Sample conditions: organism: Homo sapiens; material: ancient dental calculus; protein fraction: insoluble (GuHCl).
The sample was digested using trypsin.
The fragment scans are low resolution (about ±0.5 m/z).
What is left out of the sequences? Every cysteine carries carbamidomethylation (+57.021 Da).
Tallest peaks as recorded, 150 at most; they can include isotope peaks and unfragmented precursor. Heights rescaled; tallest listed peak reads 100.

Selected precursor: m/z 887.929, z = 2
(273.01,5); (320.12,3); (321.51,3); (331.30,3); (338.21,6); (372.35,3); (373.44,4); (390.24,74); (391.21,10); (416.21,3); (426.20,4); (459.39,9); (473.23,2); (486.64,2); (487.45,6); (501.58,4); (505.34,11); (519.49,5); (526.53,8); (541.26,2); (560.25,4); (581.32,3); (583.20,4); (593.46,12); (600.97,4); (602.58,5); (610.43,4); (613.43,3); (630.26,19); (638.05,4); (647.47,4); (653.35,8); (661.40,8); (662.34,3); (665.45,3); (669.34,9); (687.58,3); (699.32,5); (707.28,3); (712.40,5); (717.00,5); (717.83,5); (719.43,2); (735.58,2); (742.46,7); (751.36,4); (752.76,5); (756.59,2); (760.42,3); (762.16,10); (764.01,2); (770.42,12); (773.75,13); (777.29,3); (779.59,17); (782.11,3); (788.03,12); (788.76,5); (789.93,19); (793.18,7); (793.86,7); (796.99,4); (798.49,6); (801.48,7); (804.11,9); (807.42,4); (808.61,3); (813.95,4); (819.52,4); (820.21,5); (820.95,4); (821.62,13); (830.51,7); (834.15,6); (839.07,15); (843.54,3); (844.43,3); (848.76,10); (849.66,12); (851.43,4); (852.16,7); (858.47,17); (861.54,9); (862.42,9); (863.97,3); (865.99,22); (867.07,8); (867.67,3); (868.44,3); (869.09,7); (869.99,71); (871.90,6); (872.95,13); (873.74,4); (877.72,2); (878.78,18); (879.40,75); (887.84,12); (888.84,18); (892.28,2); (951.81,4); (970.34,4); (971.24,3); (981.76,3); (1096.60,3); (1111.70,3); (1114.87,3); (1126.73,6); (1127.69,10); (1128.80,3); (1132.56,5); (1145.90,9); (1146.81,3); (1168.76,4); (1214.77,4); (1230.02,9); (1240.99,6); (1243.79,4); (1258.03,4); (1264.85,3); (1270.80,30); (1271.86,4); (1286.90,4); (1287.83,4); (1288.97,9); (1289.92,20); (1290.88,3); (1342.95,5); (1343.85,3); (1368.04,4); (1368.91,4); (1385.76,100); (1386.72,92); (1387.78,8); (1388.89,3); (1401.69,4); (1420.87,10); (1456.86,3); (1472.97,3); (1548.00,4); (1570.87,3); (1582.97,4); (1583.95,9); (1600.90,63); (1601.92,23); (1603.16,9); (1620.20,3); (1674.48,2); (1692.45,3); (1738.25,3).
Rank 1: VTHYESAYYRDSKR (almost certain, 99%)
Modified residues: none; Chemical formula: C78H115N23O25; Calculated monoisotopic mass: 1773.8434 Da; Precursor neutral mass: 1773.843 Da
Fragment matches: 338.21 (b3), 372.35 (y3-H2O), 390.24 (y3), 391.21 (y3 isotope), 473.23 (a4), 505.34 (y4), 630.26 (b5), 661.40 (y5), 662.34 (y5 isotope), 699.32 (b6-H2O), 770.42 (b7-H2O), 788.03 (y12 2+), 879.40 (precursor-H2O 2+), 1096.60 (b9-H2O), 1127.69 (y9-H2O), 1128.80 (y9-H2O isotope), 1270.80 (b10), 1271.86 (b10 isotope), 1385.76 (b11), 1386.72 (b11 isotope), 1600.90 (b13), 1601.92 (b13 isotope)